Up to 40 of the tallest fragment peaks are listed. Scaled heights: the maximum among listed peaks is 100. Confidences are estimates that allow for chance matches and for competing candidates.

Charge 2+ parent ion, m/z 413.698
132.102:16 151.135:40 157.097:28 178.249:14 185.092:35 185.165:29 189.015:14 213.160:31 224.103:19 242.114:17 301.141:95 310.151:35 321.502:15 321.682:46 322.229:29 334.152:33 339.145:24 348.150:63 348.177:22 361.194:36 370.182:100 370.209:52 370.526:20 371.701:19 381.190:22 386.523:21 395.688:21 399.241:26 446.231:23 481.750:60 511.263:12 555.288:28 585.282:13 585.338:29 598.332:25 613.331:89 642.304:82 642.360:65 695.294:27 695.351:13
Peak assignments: 132.102: y1 +L | 585.282: y6 | 642.304: y7 +G | 370.182: y8(2+) +P | 185.092: b2 +SP | 242.114: b3 +G | 695.294: b8 | 348.150: b8(2+) | 224.103: b3-H2O | 339.145: b8-H2O(2+) | 157.097: a2
Proposed peptide: SPGGAHGML
Probability: 99%
Modifications: none
Chemical formula: C34H55N11O11S
Calculated mass: 825.3803 Da
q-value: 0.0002
From protein: AT-rich interactive domain-containing protein 3A (ARID3A, Q99856)
Location: 362-370

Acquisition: Organism: Homo sapiens. Recorded for this sample: material: CD34-enriched hematopoietic progenitor cells from mobilized blood; clinical group: benign (no hematological malignancy); extract: HLA class I peptides (W6/32 immunoaffinity); method: nano-LC-MS/MS, Orbitrap Fusion Lumos, CID, positive. No protease digestion was performed before the peptides were measured. Fragmentation = CID.